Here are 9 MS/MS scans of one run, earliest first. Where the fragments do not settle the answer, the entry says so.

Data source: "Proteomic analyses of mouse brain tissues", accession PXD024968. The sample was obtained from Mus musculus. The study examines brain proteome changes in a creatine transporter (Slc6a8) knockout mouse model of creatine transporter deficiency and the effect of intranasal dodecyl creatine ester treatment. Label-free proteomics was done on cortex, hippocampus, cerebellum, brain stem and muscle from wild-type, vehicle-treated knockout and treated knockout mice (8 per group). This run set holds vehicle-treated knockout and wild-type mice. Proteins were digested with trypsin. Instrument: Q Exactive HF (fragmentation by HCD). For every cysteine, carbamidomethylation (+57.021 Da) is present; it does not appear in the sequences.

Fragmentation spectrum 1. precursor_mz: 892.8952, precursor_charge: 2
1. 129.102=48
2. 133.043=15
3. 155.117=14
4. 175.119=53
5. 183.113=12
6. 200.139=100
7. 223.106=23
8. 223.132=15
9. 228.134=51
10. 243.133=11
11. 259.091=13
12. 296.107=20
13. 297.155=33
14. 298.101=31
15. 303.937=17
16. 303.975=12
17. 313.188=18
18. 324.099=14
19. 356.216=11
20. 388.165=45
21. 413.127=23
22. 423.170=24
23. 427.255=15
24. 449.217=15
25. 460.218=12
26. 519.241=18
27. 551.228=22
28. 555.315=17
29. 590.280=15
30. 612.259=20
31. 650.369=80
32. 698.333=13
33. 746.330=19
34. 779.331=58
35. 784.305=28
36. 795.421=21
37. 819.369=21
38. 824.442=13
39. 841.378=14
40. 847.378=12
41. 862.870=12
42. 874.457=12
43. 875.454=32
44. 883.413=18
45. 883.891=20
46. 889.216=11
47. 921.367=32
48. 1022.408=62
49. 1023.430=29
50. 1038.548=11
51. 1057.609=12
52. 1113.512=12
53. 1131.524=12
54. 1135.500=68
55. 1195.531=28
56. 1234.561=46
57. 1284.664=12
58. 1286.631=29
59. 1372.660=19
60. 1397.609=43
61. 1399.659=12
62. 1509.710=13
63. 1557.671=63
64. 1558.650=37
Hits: {"NICYVITHGDAKDQE plus a sodium ion in place of a proton (+21.982 Da), site not determined": "90%"}
Labelled peaks: 133.043 [immonium C(cam)] | 200.139 [a_2] | 228.134 [b_2] | 296.107 [int CY-28] | 298.101 [y_2] | 324.099 [int CY] | 388.165 [b_3] | 413.127 [y_3] | 423.170 [int CYV] | 551.228 [b_4] | 612.259 [y_5] | 779.331 [y_13^2] | 784.305 [y_7] | 883.891 [p-18^2] | 921.367 [y_8] | 1022.408 [y_9] | 1135.500 [y_10] | 1234.561 [y_11] | 1372.660 [b_12] | 1397.609 [y_12] | 1557.671 [y_13]

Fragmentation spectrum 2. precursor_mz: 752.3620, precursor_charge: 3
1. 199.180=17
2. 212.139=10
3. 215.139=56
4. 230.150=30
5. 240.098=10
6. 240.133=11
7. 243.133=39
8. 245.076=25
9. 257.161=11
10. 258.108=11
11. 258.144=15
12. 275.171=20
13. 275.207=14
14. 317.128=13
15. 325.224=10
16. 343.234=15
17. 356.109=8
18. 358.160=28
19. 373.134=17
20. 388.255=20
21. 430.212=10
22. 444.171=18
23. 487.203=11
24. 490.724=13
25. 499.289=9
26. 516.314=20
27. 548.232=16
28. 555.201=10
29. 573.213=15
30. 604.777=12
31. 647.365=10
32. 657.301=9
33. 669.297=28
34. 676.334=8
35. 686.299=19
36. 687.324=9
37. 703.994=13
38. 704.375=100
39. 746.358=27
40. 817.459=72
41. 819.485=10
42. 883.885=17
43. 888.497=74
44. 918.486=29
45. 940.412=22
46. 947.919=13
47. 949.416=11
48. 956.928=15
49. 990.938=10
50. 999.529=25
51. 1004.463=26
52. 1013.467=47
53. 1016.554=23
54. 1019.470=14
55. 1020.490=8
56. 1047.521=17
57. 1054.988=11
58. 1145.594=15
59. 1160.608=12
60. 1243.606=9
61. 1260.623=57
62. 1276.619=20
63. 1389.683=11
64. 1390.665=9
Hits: {"TKLEQQVDDLEGSLEQEKK with a calcium ion in place of two protons (+37.947 Da); the site is not settled": "40%"}
Labelled peaks: 212.139 [b_2-18] | 230.150 [b_2] | 258.144 [y_4-17^2] | 275.207 [y_2] | 325.224 [b_3-18] | 343.234 [b_3] | 358.160 [int DLE] | 490.724 [b_8^2] | 499.289 [int KLEQ] | 548.232 [b_9^2] | 604.777 [b_10^2] | 669.297 [b_11^2] | 746.358 [p-18^3] | 883.885 [y_15-17^2] | 918.486 [y_8] | 947.919 [y_16-18^2] | 956.928 [y_16^2] | 990.938 [b_17^2] | 1004.463 [y_17-18^2] | 1013.467 [y_17^2] | 1047.521 [y_9] | 1054.988 [b_18^2] | 1160.608 [y_10]

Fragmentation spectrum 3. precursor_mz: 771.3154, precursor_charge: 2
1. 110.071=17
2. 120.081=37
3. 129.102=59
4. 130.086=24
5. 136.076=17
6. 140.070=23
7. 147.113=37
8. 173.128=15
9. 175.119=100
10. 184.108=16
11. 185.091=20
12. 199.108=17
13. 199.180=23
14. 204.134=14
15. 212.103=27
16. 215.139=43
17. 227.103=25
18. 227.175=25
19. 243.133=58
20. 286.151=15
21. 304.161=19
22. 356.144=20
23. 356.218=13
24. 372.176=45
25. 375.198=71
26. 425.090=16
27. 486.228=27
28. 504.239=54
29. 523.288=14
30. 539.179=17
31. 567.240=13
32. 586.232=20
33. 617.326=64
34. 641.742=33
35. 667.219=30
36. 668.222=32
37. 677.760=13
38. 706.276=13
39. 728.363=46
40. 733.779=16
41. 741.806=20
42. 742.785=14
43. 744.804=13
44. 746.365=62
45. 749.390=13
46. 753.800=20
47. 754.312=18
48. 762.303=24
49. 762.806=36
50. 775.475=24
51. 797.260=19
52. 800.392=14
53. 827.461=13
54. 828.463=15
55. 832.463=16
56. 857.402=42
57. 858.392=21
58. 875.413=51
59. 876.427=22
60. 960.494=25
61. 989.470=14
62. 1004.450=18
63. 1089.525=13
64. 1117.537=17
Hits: {"IEELEEEIEAER with an iron(III) ion in place of three protons (+52.911 Da); the site is not settled": "45%", "IEELEEELEAER with an iron(III) ion in place of three protons (+52.911 Da); the site is not settled": "45%"}
The sequence fits with Ile and with Leu.
Labelled peaks (first sequence): 175.119 [y_1] | 215.139 [a_2] | 243.133 [b_2] | 286.151 [y_2-18] | 304.161 [y_2] | 372.176 [int LEE] | 375.198 [y_3] | 425.090 [b_3] | 486.228 [y_4-18] | 504.239 [y_4] | 617.326 [y_5] | 641.742 [y_10-17^2] | 667.219 [b_5] | 728.363 [y_6-18] | 746.365 [y_6] | 762.303 [p-18^2] | 762.806 [p-17^2] | 857.402 [y_7-18] | 858.392 [y_7-17] | 875.413 [y_7] | 1004.450 [y_8] | 1117.537 [y_9]

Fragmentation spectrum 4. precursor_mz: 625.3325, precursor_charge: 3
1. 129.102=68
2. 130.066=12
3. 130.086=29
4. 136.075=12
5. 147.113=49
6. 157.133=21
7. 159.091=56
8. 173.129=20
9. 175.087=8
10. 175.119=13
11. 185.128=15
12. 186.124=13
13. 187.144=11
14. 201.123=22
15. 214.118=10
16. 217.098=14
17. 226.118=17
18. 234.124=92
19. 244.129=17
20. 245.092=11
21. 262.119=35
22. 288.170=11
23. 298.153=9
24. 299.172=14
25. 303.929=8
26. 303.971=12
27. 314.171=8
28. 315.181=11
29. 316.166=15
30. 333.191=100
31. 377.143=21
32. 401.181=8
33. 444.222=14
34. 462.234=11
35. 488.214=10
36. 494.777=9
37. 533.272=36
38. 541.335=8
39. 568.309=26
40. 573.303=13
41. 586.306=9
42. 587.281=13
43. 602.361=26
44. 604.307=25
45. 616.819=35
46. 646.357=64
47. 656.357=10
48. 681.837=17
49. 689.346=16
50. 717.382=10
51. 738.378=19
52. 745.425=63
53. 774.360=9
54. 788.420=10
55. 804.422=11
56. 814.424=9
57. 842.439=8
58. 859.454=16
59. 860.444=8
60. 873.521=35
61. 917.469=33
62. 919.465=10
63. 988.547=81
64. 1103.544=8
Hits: {"AINVLGEASVDCRLEVK picked at isotope +1": "90%"}
PTMs: only the fixed ones
Labelled peaks: 129.102 [y_1-18] | 130.086 [y_1-17] | 147.113 [y_1] | 157.133 [a_2] | 185.128 [b_2] | 299.172 [b_3] | 681.837 [y_12^2] | 738.378 [y_13^2] | 919.465 [y_7]

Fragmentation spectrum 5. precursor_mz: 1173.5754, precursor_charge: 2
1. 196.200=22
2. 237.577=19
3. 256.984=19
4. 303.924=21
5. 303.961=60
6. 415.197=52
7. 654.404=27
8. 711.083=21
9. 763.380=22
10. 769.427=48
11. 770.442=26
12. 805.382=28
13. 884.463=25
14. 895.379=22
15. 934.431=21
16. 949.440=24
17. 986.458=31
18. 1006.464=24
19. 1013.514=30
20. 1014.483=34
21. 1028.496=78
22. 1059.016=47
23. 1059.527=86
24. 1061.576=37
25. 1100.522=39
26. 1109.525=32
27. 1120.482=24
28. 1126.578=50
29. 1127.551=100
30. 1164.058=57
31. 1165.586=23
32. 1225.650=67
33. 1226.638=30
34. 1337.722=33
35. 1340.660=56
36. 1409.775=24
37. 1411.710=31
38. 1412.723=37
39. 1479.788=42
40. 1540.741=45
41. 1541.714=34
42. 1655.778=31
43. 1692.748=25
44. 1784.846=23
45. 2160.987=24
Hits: {"IDWFKDEADVLEDDRTHIK picked at isotope +1": "99%"}
PTMs: none
Labelled peaks: 415.197 [b_3] | 654.404 [y_5] | 769.427 [y_6] | 805.382 [b_6] | 884.463 [y_7] | 934.431 [b_7] | 1013.514 [y_8] | 1059.016 [y_17^2] | 1059.527 [y_17^2 iso1] | 1120.482 [b_9] | 1126.578 [y_9] | 1164.058 [p-18^2] | 1225.650 [y_10] | 1340.660 [y_11] | 1411.710 [y_12] | 1412.723 [y_12 iso1] | 1540.741 [y_13] | 1655.778 [y_14]

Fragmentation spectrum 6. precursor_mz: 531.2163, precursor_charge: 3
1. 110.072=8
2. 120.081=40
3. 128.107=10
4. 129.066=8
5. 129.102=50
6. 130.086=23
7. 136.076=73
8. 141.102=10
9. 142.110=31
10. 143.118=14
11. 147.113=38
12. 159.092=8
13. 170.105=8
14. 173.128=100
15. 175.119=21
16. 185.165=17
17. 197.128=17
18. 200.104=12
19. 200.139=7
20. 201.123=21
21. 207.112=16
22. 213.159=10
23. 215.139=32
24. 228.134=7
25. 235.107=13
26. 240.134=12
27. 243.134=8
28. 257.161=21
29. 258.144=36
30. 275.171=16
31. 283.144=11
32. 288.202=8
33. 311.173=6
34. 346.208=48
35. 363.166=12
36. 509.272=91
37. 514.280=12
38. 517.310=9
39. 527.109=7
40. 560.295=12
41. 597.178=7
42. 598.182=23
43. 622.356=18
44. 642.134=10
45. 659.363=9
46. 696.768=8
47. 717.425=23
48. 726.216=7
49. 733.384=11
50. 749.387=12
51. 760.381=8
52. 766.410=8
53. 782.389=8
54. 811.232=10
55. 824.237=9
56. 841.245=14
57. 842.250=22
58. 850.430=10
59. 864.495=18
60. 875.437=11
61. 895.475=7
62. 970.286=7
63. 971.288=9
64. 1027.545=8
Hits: {"SIDDLEDELYAQK and an iron(III) ion in place of three protons (+52.911 Da), position not fixed by the fragments": "90%"}
Labelled peaks: 129.102 [y_1-18] | 130.086 [y_1-17] | 136.076 [immonium Y] | 147.113 [y_1] | 173.128 [a_2] | 200.104 [int AQ] | 201.123 [b_2] | 207.112 [int YA-28] | 215.139 [int LE-28] | 235.107 [int YA] | 243.134 [int LE] | 257.161 [y_2-18] | 258.144 [y_2-17] | 275.171 [y_2] | 346.208 [y_3] | 363.166 [int YAQ] | 509.272 [y_4] | 597.178 [b_5] | 622.356 [y_5] | 726.216 [b_6] | 733.384 [y_6-18] | 841.245 [b_7] | 970.286 [b_8] | 971.288 [b_8 iso1]

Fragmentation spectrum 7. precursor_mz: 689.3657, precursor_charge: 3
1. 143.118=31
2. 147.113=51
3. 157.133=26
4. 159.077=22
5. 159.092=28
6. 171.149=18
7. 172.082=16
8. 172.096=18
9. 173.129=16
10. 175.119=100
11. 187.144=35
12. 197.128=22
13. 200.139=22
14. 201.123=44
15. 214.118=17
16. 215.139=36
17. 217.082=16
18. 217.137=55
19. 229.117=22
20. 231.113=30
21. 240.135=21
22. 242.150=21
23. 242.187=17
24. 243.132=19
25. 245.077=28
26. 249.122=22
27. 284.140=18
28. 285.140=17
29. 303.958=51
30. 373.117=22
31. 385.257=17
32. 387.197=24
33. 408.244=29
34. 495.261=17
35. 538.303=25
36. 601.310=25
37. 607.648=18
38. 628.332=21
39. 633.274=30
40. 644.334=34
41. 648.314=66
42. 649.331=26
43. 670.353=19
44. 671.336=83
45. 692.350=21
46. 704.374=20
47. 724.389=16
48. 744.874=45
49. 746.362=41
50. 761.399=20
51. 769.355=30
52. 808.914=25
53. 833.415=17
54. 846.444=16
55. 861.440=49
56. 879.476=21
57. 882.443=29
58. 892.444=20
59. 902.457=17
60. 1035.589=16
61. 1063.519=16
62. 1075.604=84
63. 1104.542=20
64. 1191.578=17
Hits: {"AGLANLYGISGSVNVTGDEVK picked at isotope +2": "70%", "LSYKVTNLQEGAIYYFR picked at isotope +1": "5%"}
Another sequence also explains some of the peaks.
Labelled peaks (first sequence): 147.113 [y_1] | 242.150 [b_3] | 644.334 [y_13-17^2] | 648.314 [y_6] | 861.440 [y_8] | 1104.542 [y_11] | 1191.578 [y_12]

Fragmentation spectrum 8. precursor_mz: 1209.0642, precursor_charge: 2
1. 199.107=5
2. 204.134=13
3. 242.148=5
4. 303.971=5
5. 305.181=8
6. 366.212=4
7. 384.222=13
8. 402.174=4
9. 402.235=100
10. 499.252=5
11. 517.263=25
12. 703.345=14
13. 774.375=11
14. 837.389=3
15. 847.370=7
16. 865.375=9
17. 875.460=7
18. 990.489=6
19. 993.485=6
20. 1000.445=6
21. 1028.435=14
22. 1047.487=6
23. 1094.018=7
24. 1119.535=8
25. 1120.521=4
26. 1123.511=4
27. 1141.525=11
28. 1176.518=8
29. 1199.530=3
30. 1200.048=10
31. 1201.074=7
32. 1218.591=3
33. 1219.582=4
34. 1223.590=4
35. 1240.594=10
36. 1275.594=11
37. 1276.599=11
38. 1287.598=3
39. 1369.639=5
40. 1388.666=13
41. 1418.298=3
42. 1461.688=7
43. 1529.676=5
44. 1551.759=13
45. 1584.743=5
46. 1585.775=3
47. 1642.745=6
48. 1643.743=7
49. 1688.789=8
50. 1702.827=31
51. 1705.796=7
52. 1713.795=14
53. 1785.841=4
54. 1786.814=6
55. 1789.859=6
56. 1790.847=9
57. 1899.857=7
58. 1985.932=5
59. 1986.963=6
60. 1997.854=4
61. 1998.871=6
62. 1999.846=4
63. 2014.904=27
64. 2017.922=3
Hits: {"NDGGSPVTHYIVECLAWDPTGK picked at isotope +1": "99%"}
PTMs: only the fixed ones
Labelled peaks: 199.107 [int PT] | 204.134 [y_2] | 305.181 [y_3] | 384.222 [y_4-18] | 402.174 [int THY] | 402.235 [y_4] | 499.252 [y_5-18] | 517.263 [y_5] | 703.345 [y_6] | 774.375 [y_7] | 847.370 [b_9-18] | 865.375 [b_9] | 993.485 [y_17^2] | 1000.445 [a_10] | 1028.435 [b_10] | 1047.487 [y_9] | 1094.018 [y_20^2] | 1123.511 [b_11-18] | 1141.525 [b_11] | 1176.518 [y_10] | 1200.048 [p-17^2] | 1223.590 [b_12-17] | 1240.594 [b_12] | 1275.594 [y_11] | 1276.599 [y_11 iso1] | 1369.639 [b_13] | 1388.666 [y_12] | 1529.676 [b_14] | 1551.759 [y_13] | 1642.745 [b_15] | 1643.743 [b_15 iso1] | 1688.789 [y_14] | 1713.795 [b_16] | 1789.859 [y_15] | 1899.857 [b_17] | 1997.854 [b_18-17] | 1998.871 [b_18-17 iso1] | 2014.904 [b_18]

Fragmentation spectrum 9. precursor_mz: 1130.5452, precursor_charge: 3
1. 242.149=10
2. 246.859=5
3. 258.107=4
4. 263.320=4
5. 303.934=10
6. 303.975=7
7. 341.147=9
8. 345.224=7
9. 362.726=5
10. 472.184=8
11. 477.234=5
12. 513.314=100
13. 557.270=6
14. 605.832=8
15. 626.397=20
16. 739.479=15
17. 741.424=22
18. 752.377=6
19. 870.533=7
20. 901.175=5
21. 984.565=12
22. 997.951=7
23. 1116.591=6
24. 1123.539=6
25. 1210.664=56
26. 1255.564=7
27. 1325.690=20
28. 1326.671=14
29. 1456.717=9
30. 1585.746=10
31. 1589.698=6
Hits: {"TLSPEELEQLDCELQEM[+15.9949]DPENMLLPAGLR picked at isotope +3": "70%", "TLSP[+15.9949]EELEQLDCELQEMDPENMLLPAGLR picked at isotope +3": "15%"}
The doubt is over which residue is modified.
Labelled peaks (first sequence): 242.149 [int QL] | 258.107 [int EQ] | 341.147 [int PEN] | 345.224 [y_3] | 472.184 [int PENM] | 513.314 [y_5] | 605.832 [y_11^2] | 626.397 [y_6] | 739.479 [y_7] | 752.377 [b_7-18] | 870.533 [y_8] | 984.565 [y_9] | 1123.539 [p-18^3] | 1210.664 [y_11] | 1325.690 [y_12]